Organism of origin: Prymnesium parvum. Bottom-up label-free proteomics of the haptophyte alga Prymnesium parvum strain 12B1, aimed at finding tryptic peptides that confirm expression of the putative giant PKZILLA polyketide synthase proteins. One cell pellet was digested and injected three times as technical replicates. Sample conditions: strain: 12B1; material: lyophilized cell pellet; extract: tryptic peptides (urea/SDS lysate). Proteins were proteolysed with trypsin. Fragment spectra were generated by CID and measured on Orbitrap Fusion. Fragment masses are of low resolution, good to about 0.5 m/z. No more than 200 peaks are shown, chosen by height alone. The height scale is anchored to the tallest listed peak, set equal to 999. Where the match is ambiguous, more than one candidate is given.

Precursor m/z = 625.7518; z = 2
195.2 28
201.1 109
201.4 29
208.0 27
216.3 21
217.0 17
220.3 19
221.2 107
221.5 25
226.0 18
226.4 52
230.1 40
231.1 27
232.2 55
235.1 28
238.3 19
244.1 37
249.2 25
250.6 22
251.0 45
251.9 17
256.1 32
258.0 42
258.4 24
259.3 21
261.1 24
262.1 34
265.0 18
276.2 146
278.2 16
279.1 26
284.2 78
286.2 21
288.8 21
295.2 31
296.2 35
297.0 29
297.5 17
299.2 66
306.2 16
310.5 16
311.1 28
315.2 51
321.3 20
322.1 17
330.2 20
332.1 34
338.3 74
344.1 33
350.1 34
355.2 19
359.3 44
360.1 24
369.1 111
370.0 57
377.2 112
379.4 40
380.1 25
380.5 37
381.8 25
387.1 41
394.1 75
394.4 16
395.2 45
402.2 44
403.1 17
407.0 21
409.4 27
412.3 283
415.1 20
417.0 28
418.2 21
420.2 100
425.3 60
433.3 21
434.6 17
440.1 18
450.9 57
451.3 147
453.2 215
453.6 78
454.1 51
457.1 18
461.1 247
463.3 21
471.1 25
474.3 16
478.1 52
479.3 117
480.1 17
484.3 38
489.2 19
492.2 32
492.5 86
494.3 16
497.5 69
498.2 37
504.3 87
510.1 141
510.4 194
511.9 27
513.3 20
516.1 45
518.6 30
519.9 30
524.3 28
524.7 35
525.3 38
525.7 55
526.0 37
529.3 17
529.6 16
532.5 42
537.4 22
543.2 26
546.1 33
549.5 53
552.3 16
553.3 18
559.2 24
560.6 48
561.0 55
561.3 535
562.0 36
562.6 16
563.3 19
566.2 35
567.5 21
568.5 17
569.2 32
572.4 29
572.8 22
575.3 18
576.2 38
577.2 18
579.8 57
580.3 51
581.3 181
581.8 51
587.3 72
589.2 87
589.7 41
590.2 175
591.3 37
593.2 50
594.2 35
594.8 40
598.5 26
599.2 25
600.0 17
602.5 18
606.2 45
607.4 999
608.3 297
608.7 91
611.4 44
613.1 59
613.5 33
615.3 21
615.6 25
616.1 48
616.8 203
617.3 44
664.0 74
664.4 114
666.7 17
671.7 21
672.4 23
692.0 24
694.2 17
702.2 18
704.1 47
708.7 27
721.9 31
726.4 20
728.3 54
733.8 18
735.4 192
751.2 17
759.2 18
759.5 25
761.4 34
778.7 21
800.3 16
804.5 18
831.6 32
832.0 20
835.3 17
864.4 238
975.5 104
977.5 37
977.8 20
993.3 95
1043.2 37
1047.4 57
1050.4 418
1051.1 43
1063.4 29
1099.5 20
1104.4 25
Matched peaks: y4 (420.2) | y6 (664.4) | y7 (735.4) | y8 (864.4) | y9 (993.3) | y10 (1050.4) | y11^2 (590.2) | b2 (201.1) | b3 (258.0) | b4 (387.1) | b5 (516.1) | b6 (587.3) | b10 (1047.4) | b11 (1104.4) | y9-H2O (975.5) | y11-H2O^2 (581.3) | b4-H2O (369.1) | a3 (230.1) | precursor-H2O^2 (616.8)
Match: AEGEEADESEGK
Chance of being right: 99%
Mods: none
Chemical formula: C48H75N13O26
Mass error: -4.5 ppm
Share of listed intensity explained: 21%
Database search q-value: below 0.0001
Source protein: Nuclear migration protein nudC (AB1Y20_006413, A0AB34J353)
Position in protein: 128-139
Organism: Prymnesium parvum